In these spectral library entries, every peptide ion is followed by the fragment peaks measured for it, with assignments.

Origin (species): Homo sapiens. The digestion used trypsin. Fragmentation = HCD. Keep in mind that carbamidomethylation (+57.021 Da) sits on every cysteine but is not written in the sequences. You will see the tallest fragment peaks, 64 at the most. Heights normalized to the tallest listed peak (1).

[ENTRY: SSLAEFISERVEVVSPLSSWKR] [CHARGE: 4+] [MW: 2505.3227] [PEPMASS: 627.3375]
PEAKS
102.0555,0.32(immonium E) 110.0716,0.15 120.0811,0.57(immonium F) 129.0661,0.16 129.1026,0.14 136.0759,1.00
147.0767,0.29(a2) 157.0973,0.13 157.1336,0.19(internal LA-28) 171.1127,0.14 173.0925,0.15(internal AE-28) 173.1289,0.20(internal SL-28)
175.0715,0.27(b2) 175.1190,0.18(y1) 183.1494,0.28(internal PL-28) 185.1282,0.28(internal LA) 199.1080,0.16 199.1805,0.24
201.0869,0.29(internal AE) 201.1234,0.15(internal SL) 211.1441,0.15(internal PL) 227.1758,0.21 270.1449,0.62(b3-18) 288.1550,0.28(b3)
348.1558,0.13(internal AEF) 437.2510,0.55(y7^2+) 480.7664,0.42(y8^2+) 491.2701,0.14 491.7670,0.20 528.7126,0.21
587.3242,0.15 594.2318,0.17 625.0163,0.16 630.3353,0.20 636.3542,0.20 641.3467,0.17
643.7680,0.20 648.3787,0.22 663.3583,0.49(y5) 673.7057,0.16(y17^3+) 674.0381,0.24(y17^3+ 13C) 687.3917,0.38
714.3484,0.14 716.7181,0.15(y18^3+) 717.0533,0.28(y18^3+ 13C) 735.4061,0.13 740.4039,0.22(y19^3+) 768.9255,0.16
776.4448,0.21(y6) 820.4697,0.15 827.4310,0.13 827.9254,0.15 837.4665,0.32 873.4946,0.89(y7)
879.9779,0.35(y15^2+) 936.5198,0.23(y16^2+) 937.0230,0.31(y16^2+ 13C) 960.5251,0.66(y8) 981.5273,0.14 1010.0577,0.21(y17^2+)
1010.5574,0.29(y17^2+ 13C) 1059.5897,0.18(y9) 1061.5435,0.14 1160.6053,0.15
//
Match probability: 0.99

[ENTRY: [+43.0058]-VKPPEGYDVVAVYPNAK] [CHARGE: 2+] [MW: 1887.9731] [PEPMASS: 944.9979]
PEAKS
101.0716,0.03 110.0716,0.07 120.0811,0.06 129.1024,0.37(y1-18) 130.0862,0.04(y1-17) 136.0759,0.06(immonium Y)
147.1127,0.07(y1) 175.1192,0.09 201.1243,0.03(y2-17) 212.1027,0.06(internal PN) 218.1505,0.05(y2) 228.1708,0.06
254.1494,0.07(b2-17) 272.1716,0.04 283.1400,0.06(internal PNA) 285.1189,0.04 302.1151,0.03 303.1299,0.05
324.1553,0.03(internal PPE) 368.2271,0.03(b3) 412.2207,0.04(y4-17) 422.2145,0.03 429.2462,0.29(y4) 563.2913,0.03
592.3100,0.12(y5) 621.3592,0.21 659.2631,0.05(internal PPEGYD) 691.3867,0.03(y6) 720.8677,0.03 721.3746,0.03
737.8569,0.09 761.3810,0.05(y14^2+) 762.4087,0.05(y7) 772.4747,0.03 801.4080,0.03 809.9087,1.00(y15^2+)
838.4207,0.04 857.4005,0.04 861.4811,0.03(y8) 865.4525,0.03(y16-17^2+) 873.9559,0.13(y16^2+) 878.4054,0.03
900.5233,0.05 901.5190,0.20 919.4619,0.03 922.4767,0.04 923.4921,0.06 926.5023,0.07
927.4977,0.32 928.4896,0.09 929.4446,0.03(b8) 936.4827,0.05(precursor-17^2+) 936.9719,0.04 960.5455,0.04(y9)
1027.5059,0.07 1155.6047,0.03 1190.5741,0.06 1204.6270,0.07 1295.6720,0.03(y12) 1318.6526,0.05
1474.7192,0.07 1521.7579,0.05(y14) 1522.7672,0.05(y14 13C) 1618.8105,0.09(y15)
//
Match probability: 0.99